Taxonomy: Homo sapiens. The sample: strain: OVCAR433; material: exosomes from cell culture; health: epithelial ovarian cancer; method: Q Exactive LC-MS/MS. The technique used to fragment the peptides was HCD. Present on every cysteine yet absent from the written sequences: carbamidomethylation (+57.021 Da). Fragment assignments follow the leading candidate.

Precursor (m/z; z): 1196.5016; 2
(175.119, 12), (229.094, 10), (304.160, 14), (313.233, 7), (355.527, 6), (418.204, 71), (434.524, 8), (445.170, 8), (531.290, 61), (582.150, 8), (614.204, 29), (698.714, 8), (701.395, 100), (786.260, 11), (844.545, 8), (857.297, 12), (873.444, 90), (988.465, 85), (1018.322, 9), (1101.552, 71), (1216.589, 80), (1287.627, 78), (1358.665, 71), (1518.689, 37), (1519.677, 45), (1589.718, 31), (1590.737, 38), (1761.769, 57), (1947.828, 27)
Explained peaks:
mz,ion
175.12,y1
304.16,y2
418.20,y3
531.29,y4
701.40,y6
873.44,y8
988.47,y9
1101.55,y10
1216.59,y11
1287.63,y12
1358.67,y13
1518.69,y14
1589.72,y15
1761.77,y17
1947.83,y19
445.17,b4
614.20,b6-NH3
786.26,b8-NH3
857.30,b9-NH3
229.09,int. NN
Assignment: TDNNGEGDACAADIDGDGILNER (high, 99%)
Calculated mass: 2390.9881 Da; Share of listed intensity explained: 87%; Neutral mass: 2390.989 Da; Order not fixed by the main ion series: T1-N4, G5-E6, G7-D8, G16-D17, G18-I19